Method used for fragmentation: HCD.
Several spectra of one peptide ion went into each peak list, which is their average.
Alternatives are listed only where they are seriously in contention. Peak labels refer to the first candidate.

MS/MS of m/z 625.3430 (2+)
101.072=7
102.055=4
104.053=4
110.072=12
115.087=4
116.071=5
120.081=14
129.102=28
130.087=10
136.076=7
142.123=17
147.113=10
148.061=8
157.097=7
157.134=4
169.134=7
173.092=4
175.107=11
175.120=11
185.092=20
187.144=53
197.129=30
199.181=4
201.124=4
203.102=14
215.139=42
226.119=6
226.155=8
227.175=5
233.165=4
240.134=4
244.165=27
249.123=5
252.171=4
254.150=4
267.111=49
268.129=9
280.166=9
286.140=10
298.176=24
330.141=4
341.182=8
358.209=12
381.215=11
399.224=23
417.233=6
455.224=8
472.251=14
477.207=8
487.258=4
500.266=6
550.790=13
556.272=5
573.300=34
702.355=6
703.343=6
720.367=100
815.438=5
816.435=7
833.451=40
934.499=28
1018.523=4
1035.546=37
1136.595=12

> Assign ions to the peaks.
147.11: y1 +K, 244.17: y2 +P, 358.21: y3 +N, 472.25: y4 +N, 573.30: y5 +T, 720.37: y6 +F, 833.45: y7 +I, 934.50: y8 +T, 1035.55: y9 +T, 1136.60: y10 +T, 215.14: b2 +IT, 417.23: b4 +TT, 129.10: y1-H2O, 130.09: y1-NH3, 226.16: y2-H2O, 341.18: y3-NH3, 455.22: y4-NH3, 556.27: y5-NH3, 702.36: y6-H2O, 703.34: y6-NH3, 815.44: y7-H2O, 1018.52: y9-NH3, 197.13: b2-H2O, 298.18: b3-H2O, 399.22: b4-H2O, 187.14: a2, 175.11: int(TT-CO), 185.09: int(TT-H2O), 203.10: int(TT), 249.12: int(FT), 330.14: int(TNN), 477.21: int(FTNN), 120.08: imm(F)

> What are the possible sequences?
ITTTIFTNNPK (prob. 99%)

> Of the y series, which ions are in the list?
y1, y2, y3, y4, y5, y6, y7, y8, y9 and y10.

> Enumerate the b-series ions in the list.
b2 and b4.

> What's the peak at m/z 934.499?
The peak at m/z 934.499 belongs to y8, i.e. the last 8 residues (TIFTNNPK), charge 1+.